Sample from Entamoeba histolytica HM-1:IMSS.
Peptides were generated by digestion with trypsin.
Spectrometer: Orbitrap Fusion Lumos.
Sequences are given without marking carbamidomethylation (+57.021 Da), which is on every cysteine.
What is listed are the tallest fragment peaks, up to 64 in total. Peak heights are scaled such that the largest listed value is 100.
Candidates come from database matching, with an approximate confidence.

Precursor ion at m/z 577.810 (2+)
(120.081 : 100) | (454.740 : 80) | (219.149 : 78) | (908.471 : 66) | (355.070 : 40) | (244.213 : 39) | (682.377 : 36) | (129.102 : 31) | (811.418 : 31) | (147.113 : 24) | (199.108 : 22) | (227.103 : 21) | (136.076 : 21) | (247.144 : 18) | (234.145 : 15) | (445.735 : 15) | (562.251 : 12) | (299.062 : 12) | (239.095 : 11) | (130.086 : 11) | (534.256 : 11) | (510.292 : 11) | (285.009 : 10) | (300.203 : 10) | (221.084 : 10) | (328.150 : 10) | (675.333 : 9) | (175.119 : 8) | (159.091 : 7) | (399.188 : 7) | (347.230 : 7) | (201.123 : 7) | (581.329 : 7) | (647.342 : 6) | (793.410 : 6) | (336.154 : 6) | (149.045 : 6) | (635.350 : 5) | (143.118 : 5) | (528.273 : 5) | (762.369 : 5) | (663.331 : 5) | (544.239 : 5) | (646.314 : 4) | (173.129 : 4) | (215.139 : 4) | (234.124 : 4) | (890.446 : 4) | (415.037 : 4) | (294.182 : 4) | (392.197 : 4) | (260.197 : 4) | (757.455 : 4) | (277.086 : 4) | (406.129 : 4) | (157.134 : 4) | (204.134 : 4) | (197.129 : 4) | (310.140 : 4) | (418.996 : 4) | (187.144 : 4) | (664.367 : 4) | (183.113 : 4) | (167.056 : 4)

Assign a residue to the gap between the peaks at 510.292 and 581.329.
A residue mass of 71.037, that of alanine (A), matches the observed gap of 71.037.

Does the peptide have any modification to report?
No modifications to list.

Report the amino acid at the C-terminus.
K, lysine.

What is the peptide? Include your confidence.
VFPETAYLSK, almost certain

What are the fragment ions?
120.081: imm F
129.102: y1-H2O
130.086: y1-NH3
136.076: imm Y
147.113: y1
173.129: internal LS-CO
183.113: internal LS-H2O
199.108: internal PE-CO
201.123: internal LS
219.149: a2
227.103: internal PE
234.145: y2
247.144: b2
310.140: internal PET-H2O
328.150: internal PET
336.154: internal TAY
347.230: y3
399.188: internal PETA
445.735: y8-H2O++
454.740: y8++
510.292: y4
528.273: y9++
562.251: internal PETAY
581.329: y5
664.367: y6-H2O
675.333: internal PETAYL
682.377: y6
793.410: y7-H2O
811.418: y7
908.471: y8

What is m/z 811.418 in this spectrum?
The peak at m/z 811.418 is the ion y7, which here means the last 7 residues (ETAYLSK), charge 1+.

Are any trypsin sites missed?
None present.